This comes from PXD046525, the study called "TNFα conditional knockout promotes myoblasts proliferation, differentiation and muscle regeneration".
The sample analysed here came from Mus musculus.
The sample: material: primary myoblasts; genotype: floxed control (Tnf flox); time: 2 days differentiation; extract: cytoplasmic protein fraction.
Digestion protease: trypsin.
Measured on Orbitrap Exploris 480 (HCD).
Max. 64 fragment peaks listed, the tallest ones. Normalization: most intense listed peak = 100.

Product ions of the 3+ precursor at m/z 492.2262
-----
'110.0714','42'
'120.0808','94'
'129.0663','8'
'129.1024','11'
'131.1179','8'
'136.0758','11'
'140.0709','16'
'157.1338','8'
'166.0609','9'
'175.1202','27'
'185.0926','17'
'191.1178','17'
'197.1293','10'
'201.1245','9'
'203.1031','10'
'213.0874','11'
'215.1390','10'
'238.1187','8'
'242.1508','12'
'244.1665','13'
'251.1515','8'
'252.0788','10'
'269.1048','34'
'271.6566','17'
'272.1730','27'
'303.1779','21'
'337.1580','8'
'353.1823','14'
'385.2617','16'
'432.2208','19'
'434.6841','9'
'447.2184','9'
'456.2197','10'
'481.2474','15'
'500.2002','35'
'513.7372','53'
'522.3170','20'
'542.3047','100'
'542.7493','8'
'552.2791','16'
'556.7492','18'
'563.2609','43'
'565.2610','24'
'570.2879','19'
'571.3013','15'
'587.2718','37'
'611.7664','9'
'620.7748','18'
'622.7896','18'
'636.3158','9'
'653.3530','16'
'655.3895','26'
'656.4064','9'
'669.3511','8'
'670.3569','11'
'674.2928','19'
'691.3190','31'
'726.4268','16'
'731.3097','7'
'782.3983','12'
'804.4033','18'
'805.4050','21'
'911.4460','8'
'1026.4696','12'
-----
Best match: ETAFDEEMHLPR
Certainty: 99%
PTMs: none
Formula: C63H95N17O22S
Mass error: +0.6 ppm
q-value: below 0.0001
Protein: G-protein coupled receptor family C group 5 member B (Gprc5b, Q923Z0)
Residues: 317-328
Organism: Mus musculus
Observed mass: 1473.657 Da
Interpreted peaks: {"110.0714": "imm. H", "120.0808": "imm. F", "175.1202": "y1", "203.1031": "a2", "213.0874": "b2-H2O", "272.1730": "y2", "385.2617": "y3", "447.2184": "y7-H2O²⁺", "456.2197": "y7²⁺", "513.7372": "y8²⁺", "522.3170": "y4", "587.2718": "y9²⁺", "622.7896": "y10²⁺", "653.3530": "y5", "782.3983": "y6", "911.4460": "y7", "1026.4696": "y8"}
Probably mixed in: ELQQAVLQMEQR (3+), giving y2 303.1779, y3 432.2208, y4 563.2609, b5 570.2879, y5 691.3190, y6 804.4033